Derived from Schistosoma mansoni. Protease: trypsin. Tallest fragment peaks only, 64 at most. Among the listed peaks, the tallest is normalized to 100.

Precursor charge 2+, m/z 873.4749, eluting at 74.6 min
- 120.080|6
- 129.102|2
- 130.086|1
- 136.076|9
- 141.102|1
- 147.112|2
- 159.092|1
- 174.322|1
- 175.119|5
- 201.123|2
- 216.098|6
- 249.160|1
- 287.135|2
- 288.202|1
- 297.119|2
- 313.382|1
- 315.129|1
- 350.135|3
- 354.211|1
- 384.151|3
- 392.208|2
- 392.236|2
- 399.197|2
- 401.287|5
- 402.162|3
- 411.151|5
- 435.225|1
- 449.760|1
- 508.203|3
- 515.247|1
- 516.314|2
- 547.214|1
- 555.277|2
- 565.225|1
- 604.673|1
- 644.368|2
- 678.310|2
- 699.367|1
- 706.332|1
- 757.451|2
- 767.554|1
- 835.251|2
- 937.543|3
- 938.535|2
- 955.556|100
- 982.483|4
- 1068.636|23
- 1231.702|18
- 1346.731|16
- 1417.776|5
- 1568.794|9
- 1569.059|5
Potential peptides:
  ISQADYLPTLQDILR | confident
Modifications: none
Formula: C78H128N20O25
Calculated mass: 1744.9359 Da
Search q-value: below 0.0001
Protein: Guanine nucleotide-binding protein subunit alpha (G4V734)
Organism: Schistosoma mansoni
Precursor neutral mass: 1744.935 Da
Order not shown by the fragments: I1-S2, P8-T9
Matched peaks: y(1) (175.119) | y(2) (288.202) | y(3) (401.287) | y(4) (516.314) | y(5) (644.368) | y(6) (757.451) | y(8) (955.556) | y(9) (1068.636) | y(10) (1231.702) | y(11) (1346.731) | y(12) (1417.776) | b(2) (201.123) | b(5) (515.247) | b(6) (678.310) | y(8)-H2O (937.543) | y(8)-NH3 (938.535) | int(SQ) (216.098) | int(SQA) (287.135) | int(QAD) (315.129) | int(ADY) (350.135) | int(SQAD) (402.162) | int(PTLQD) (555.277) | imm(Y) (136.076)